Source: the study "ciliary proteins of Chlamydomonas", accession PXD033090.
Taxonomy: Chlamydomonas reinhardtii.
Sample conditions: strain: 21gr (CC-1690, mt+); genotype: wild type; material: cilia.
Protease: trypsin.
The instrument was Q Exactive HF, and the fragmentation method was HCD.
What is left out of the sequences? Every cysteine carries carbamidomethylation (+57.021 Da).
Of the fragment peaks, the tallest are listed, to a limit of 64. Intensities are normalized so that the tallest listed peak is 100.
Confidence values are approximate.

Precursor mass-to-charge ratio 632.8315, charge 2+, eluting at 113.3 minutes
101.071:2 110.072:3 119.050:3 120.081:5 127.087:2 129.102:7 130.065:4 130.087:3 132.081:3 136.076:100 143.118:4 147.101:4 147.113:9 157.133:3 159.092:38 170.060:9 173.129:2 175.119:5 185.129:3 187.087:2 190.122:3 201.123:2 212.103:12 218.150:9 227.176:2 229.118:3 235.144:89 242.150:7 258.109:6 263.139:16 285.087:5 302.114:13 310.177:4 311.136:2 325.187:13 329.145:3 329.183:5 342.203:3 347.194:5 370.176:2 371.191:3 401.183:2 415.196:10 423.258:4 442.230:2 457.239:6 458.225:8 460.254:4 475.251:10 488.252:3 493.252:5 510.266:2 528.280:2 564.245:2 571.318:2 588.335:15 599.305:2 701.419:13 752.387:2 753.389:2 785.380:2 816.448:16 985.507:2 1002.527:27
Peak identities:
136.08 → immonium Y
235.14 → a2
159.09 → immonium W
1002.53 → y8
263.14 → b2
816.45 → y7
588.34 → y5
302.11 → internal WD
701.42 → y6
475.25 → y4
415.20 → internal WDI
218.15 → y2
147.11 → y1
458.23 → y4-NH3
129.10 → y1-H2O
242.15 → internal IQ
258.11 → internal QE
457.24 → y4-H2O
347.19 → y3
493.25 → y8-NH3++
329.18 → y3-H2O
329.15 → internal QEA
371.19 → internal IQE
229.12 → internal DI
130.09 → y1-NH3
342.20 → internal DII
528.28 → internal WDII
564.25 → b4
201.12 → y2-NH3
101.07 → immonium Q
442.23 → internal IQEA
401.18 → internal VWD
985.51 → y8-NH3
227.18 → internal II
311.14 → internal QEA-H2O
Match: YVWDIIQEAK
Assignment confidence: very strong, 99%
Molecular formula: C60H89N13O17; Monoisotopic mass: 1263.6499 Da; Precursor mass error: -1.2 ppm; Bond coverage: 8 of 9; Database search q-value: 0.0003; Source protein: ABC transporter domain-containing protein (CHLRE_14g613950v5, A0A2K3CXF3); Order not shown by the fragments: Y1-V2